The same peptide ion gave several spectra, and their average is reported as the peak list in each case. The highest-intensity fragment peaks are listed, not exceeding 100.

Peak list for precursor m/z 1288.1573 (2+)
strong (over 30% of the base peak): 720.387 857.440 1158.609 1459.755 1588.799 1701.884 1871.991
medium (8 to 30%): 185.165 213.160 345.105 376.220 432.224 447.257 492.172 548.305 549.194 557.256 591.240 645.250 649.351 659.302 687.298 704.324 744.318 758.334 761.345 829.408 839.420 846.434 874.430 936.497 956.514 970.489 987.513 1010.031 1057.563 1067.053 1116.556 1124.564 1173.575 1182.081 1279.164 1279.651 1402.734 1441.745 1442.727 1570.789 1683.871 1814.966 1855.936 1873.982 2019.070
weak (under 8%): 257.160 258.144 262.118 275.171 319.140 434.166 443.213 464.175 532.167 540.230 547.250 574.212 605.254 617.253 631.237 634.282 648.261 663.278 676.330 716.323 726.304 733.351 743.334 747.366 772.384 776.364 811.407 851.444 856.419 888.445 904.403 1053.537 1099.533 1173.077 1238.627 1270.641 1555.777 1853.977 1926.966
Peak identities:
275.171 → y2 +QK
376.220 → y3 +T
447.257 → y4 +A
548.305 → y5 +T
649.351 → y6 +T
720.387 → y7 +A
857.440 → y8 +H
956.514 → y9 +V
1057.563 → y10 +T
1158.609 → y11 +T
1402.734 → y13 +LM
1459.755 → y14 +G
1588.799 → y15 +E
1701.884 → y16 +I
851.444 → y16²⁺
1814.966 → y17 +I
1871.991 → y18 +G
936.497 → y18²⁺
2019.070 → y19 +F
1010.031 → y19²⁺
1067.053 → y20²⁺ +N
1124.564 → y21²⁺ +D
1182.081 → y22²⁺ +N[Deamidated]
1238.627 → y23²⁺ +I
213.160 → b2 +VI
443.213 → b4 +N[Deamidated]D
557.256 → b5 +N
704.324 → b6 +F
761.345 → b7 +G
874.430 → b8 +I
987.513 → b9 +I
1116.556 → b10 +E
1173.575 → b11 +G
1855.936 → b17
1926.966 → b18 +A
257.160 → y2-H2O
258.144 → y2-NH3
1441.745 → y14-H2O
1442.727 → y14-NH3
1570.789 → y15-H2O
1683.871 → y16-H2O
1853.977 → y18-H2O
1173.077 → y22-H2O²⁺
540.230 → b5-NH3
687.298 → b6-NH3
743.334 → b7-H2O
744.318 → b7-NH3
856.419 → b8-H2O
970.489 → b9-NH3
1099.533 → b10-NH3
185.165 → a2
676.330 → a6
733.351 → a7
846.434 → a8
1279.651 → precursor-NH3²⁺
262.118 → internal NF
319.140 → internal NFG
345.105 → internal N[Deamidated]DN
432.224 → internal NFGI
434.166 → internal DNFG
492.172 → internal N[Deamidated]DNF
Candidates, best first:
  VIN[Deamidated]DNFGIIEGLMTTVHATTATQK | high
Mods: deamidation on N3
Calculated monoisotopic mass: 2574.3000 Da
Bond coverage: 21 of 23
Organism: Escherichia coli

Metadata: Species: Escherichia coli. Fragmentation by HCD.